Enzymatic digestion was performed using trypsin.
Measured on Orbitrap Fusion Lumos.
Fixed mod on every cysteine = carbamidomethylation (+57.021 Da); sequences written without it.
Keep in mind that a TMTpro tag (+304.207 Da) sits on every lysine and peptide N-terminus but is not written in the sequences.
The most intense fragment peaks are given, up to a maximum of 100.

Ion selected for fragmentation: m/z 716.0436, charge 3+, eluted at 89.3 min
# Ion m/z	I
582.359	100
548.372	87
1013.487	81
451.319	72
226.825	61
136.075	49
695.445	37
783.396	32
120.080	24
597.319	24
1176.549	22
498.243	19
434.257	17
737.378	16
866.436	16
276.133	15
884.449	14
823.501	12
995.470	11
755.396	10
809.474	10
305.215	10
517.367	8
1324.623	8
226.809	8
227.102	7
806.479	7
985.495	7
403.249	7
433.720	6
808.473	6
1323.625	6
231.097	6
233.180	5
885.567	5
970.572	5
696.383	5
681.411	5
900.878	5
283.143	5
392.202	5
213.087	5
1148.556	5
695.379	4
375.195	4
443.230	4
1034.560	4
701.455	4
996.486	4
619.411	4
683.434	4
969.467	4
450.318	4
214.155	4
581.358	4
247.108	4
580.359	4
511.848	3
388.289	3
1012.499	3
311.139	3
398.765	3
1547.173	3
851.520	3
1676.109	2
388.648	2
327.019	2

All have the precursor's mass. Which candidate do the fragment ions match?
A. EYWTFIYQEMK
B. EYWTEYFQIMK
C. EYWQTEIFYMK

(B)

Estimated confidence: very high, 99%
What each peak is:
120.080: Imm-F
136.075: Imm-Y
213.087: int. TE-H2O
231.097: int. TE
276.133: int. FQ
283.143: int. YF-CO
305.215: tag ion
311.139: int. YF
434.257: b1
451.319: y1
582.359: y2
597.319: b2
695.445: y3
755.396: a3
783.396: b3
806.479: y4-NH3
823.501: y4
866.436: b4-H2O
884.449: b4
970.572: y5
985.495: a5
995.470: b5-H2O
1013.487: b5
1148.556: a6
1176.549: b6
1323.625: b7
1324.623: b7 isotope